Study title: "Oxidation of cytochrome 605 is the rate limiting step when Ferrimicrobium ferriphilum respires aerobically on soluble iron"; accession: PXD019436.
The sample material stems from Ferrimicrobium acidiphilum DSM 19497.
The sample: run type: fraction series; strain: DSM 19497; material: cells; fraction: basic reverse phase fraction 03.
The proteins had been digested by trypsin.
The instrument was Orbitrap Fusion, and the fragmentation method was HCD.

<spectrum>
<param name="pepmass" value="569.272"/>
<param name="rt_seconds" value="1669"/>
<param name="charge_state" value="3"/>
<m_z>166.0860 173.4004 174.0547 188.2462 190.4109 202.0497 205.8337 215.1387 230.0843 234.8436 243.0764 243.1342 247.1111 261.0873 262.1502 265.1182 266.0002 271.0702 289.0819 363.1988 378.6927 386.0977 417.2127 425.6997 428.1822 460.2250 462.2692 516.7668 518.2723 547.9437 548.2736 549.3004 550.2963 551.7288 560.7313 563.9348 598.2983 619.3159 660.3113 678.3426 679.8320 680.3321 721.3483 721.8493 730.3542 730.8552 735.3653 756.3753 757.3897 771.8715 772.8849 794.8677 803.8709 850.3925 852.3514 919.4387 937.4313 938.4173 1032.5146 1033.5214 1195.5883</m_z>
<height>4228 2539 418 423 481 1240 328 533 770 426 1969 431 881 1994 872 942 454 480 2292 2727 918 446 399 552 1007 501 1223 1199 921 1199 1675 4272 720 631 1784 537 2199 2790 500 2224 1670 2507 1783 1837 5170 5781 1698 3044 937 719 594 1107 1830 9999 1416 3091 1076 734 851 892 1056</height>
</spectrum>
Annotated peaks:
y5	518.2723
y6 +T	619.3159
y7 +H	756.3753
y7^2	378.6927
y8 +Y	919.4387
y8^2	460.2250
y9 +L	1032.5146
y9^2	516.7668
y10 +Y	1195.5883
y10^2	598.2983
y11^2 +Y	679.8320
y12^2 +T	730.3542
y13^2 +M[+15.9949]	803.8709
b2 +VM[+15.9949]	247.1111
y12-18^2	721.3483
y12-17^2	721.8493
y13-64^2	771.8715
y13-18^2	794.8677
parent-64^3	547.9437
int. TYY	428.1822
parent-64^3 isotope	548.2736
y11^2 isotope	680.3321
y12^2 isotope	730.8552
y9 isotope	1033.5214
Proposed sequence: VM[+15.9949]TYYLYHTTNAGR - high
Calculated mass: 1704.7930 Da
Cleavages seen: 9 of 13
Source protein: Ycf48-like protein (hcf1364, A0A0D8FQT2)
Residues: 517-530